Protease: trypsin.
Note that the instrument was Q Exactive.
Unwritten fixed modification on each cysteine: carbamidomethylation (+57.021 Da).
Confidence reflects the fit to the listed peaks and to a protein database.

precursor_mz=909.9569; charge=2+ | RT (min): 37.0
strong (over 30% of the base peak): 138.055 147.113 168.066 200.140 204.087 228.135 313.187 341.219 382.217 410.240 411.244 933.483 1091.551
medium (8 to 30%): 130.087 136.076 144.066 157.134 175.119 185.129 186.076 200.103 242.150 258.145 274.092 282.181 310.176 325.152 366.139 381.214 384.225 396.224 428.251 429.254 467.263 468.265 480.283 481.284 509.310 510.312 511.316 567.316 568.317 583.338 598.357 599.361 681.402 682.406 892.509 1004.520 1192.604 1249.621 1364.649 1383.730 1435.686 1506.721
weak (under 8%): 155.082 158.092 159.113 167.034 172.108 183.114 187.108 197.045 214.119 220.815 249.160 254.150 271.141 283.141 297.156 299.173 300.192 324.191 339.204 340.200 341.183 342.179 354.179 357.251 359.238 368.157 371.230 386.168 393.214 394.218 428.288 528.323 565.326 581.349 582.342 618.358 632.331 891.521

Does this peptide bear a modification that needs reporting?
None.

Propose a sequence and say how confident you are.
ALQAADGTSAPSMTSAALR
Estimated probability: 0.99

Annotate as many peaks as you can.
157.134	a(2)
158.092	y(1)-NH3
175.119	y(1)
185.129	b(2)
271.141	internal QAA
313.187	b(3)
359.238	y(3)
384.225	b(4)
386.168	internal QAAD
618.358	y(6)
933.483	y(9)
1004.520	y(10)
1091.551	y(11)
1192.604	y(12)
1249.621	y(13)
1364.649	y(14)
1435.686	y(15)
1506.721	y(16)

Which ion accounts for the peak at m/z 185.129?
The peak at m/z 185.129 is b(2): the first 2 residues (AL), charge 1+.

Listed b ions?
b2, b3 and b4.

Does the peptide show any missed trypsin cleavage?
None.

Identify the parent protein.
NADP-dependent oxidoreductase domain-containing protein (F7C0U4), residues 326 to 344; the same sequence is also encoded elsewhere (other genes: 3).